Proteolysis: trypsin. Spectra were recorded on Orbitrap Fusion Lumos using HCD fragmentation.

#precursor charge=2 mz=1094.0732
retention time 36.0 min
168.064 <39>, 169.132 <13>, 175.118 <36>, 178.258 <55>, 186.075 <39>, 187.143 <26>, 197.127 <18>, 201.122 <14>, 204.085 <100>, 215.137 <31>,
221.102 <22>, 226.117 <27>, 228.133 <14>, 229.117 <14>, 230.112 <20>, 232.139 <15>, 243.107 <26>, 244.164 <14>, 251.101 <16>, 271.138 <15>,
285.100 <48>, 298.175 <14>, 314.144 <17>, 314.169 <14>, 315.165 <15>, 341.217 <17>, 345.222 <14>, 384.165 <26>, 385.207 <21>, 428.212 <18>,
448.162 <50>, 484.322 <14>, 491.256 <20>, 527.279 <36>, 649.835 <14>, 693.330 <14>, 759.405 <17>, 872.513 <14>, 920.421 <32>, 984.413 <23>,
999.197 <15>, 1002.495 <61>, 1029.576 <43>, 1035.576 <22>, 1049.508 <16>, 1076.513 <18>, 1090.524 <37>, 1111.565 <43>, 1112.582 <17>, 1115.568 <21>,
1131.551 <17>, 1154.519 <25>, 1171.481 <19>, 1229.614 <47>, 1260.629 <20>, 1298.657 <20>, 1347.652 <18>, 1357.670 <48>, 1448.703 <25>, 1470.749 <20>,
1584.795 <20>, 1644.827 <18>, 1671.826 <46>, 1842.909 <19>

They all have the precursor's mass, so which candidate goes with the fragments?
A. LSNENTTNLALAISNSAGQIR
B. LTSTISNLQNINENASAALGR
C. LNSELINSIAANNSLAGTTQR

B, namely LTSTISNLQNINENASAALGR. Count of matched b and y ions: 3 for A, 13 for B and 3 for C.

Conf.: very strong, 99%
Peak annotations:
y1 175.118
a2 187.143
b2-H2O 197.127
b2 215.137
int(ASA) 230.112
y2 232.139
int(ISN) 315.165
y3 345.222
b4-H2O 385.207
y8 759.405
y10 1002.495
y11 1115.568
y12 1229.614
y13 1357.670
y14 1470.749
y15 1584.795
y16 1671.826
b18 1842.909